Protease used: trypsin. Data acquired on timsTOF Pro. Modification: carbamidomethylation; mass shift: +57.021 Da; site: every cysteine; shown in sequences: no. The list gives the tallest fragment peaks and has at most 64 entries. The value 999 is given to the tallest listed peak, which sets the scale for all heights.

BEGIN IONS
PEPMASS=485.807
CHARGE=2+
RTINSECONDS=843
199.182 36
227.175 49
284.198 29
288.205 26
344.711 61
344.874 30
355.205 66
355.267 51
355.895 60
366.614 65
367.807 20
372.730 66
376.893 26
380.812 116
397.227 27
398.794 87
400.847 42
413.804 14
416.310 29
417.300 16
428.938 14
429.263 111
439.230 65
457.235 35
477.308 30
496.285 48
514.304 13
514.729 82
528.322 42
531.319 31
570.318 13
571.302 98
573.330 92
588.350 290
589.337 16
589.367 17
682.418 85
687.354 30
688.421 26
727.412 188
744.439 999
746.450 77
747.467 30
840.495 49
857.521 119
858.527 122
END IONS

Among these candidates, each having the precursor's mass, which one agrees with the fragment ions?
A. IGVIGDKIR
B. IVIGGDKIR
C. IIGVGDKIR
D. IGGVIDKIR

IIGVGDKIR (C).

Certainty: firm
Identified fragments: 199.18 = a2, 227.18 = b2, 284.20 = b3, 288.21 = y2, 429.26 = y8 2+, 514.30 = y4-NH3, 531.32 = y4, 588.35 = y5, 727.41 = y7-NH3, 744.44 = y7, 840.50 = y8-NH3, 857.52 = y8, 858.53 = y8 13C